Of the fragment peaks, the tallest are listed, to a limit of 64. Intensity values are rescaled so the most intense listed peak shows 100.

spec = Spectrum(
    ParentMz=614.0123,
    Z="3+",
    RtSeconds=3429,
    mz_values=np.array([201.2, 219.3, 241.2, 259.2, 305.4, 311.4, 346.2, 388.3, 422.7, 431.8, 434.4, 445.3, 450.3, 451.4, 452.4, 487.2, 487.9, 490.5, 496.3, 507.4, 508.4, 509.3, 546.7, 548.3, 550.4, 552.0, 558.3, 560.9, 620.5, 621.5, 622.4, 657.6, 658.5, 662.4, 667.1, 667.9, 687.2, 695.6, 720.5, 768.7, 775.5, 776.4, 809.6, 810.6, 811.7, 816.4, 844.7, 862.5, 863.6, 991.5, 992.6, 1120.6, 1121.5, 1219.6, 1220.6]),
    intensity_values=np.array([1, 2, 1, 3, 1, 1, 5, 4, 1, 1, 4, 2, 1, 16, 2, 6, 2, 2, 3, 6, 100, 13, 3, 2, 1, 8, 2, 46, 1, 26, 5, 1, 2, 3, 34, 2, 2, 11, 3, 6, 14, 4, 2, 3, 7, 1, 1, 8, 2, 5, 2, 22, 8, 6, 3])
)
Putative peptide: (+304.21)-ENNLSEEVLGK(+304.21)
Confidence: secure, 99%
Not ruled out: n/a
Modified residues: an iTRAQ 8-plex tag on the N-terminus and an iTRAQ 8-plex tag on K11; Calculated mass: 1839.0199 Da; Share of listed intensity explained: 82%; Bonds covered: 8 of 10; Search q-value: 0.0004
Fragment ions: 388.3 (b4++), 451.4 (y1), 452.4 (y1 isotope), 496.3 (b6++), 508.4 (y2), 509.3 (y2 isotope), 552.0 (b7-H2O++), 560.9 (b7++), 621.5 (y3), 622.4 (y3 isotope), 662.4 (b3), 667.1 (b9++), 695.6 (b10++), 720.5 (y4), 775.5 (b4), 776.4 (b4 isotope), 862.5 (b5), 863.6 (b5 isotope), 991.5 (b6), 992.6 (b6 isotope), 1120.6 (b7), 1121.5 (b7 isotope), 1219.6 (b8), 1220.6 (b8 isotope)

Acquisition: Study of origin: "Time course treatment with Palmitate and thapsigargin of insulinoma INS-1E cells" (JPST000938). Source species: Rattus rattus. Recorded for this sample: material: INS-1E insulinoma cells; strain: INS-1E. Digestion was done with trypsin. The instrument in this experiment was LTQ Orbitrap Velos; ions were fragmented by CID. The fragment scans are low resolution (about ±0.5 m/z).